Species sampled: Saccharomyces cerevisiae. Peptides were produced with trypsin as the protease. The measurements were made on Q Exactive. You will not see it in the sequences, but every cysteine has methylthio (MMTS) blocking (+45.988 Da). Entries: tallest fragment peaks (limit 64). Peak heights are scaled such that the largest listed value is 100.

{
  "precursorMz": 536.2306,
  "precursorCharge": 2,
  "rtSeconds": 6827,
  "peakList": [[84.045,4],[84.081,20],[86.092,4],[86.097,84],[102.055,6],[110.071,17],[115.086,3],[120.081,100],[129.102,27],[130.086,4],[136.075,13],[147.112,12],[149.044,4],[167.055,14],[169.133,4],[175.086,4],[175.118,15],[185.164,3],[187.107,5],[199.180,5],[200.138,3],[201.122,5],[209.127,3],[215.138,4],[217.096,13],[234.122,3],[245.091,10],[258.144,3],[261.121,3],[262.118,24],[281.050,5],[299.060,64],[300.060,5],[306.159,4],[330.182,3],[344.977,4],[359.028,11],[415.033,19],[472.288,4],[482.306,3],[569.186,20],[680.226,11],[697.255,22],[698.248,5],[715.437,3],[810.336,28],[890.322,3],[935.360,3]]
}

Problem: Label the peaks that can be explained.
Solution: immonium Q-NH3 (84.045); immonium L/I (86.097); immonium F (120.081); y1+ (175.118); a2+ (234.122); b2-NH3+ (245.091); b2+ (262.118); y2+ (306.159); y5-NH3+ (680.226); y5+ (697.255); y6+ (810.336)

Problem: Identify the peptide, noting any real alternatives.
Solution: FNLQNCMR - confident